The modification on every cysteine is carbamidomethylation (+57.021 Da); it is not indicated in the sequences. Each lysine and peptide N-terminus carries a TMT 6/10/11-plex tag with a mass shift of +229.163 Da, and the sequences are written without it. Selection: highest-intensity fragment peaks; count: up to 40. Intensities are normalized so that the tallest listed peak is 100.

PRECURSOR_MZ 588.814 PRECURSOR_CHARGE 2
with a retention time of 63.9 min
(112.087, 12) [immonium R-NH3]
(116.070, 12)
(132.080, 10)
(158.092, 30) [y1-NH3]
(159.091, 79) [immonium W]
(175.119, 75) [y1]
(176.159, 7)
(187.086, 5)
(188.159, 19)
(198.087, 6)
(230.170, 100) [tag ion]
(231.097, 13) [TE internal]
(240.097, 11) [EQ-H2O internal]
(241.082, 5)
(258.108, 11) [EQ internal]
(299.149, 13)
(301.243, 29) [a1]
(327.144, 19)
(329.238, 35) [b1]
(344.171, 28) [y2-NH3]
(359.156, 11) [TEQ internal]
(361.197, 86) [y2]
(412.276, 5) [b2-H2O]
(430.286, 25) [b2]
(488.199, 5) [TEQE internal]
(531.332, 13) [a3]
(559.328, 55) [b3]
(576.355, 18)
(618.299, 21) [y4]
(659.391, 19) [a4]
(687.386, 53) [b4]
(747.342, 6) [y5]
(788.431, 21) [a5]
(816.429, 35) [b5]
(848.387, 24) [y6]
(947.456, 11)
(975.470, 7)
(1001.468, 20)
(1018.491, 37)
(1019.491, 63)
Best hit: VTEQEWR
Est. probability: 0.99
Mods: only the fixed ones | Chemical formula: C49[13C]4H82N13[15N]O16 | Calculated monoisotopic mass: 1175.6138 Da | Cleavages seen: 6 of 6 | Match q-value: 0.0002 | Order not shown by the fragments: none

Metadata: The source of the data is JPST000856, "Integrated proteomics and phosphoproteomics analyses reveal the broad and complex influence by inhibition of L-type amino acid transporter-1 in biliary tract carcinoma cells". The sample material stems from Homo sapiens. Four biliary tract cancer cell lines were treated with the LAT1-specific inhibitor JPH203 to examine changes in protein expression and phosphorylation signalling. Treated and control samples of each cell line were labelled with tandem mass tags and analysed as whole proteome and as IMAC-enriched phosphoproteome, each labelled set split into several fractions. The sample: strain: KKU-213; material: biliary tract cancer cells; extract: whole proteome. Protease used: trypsin. Instrument of acquisition: Q Exactive.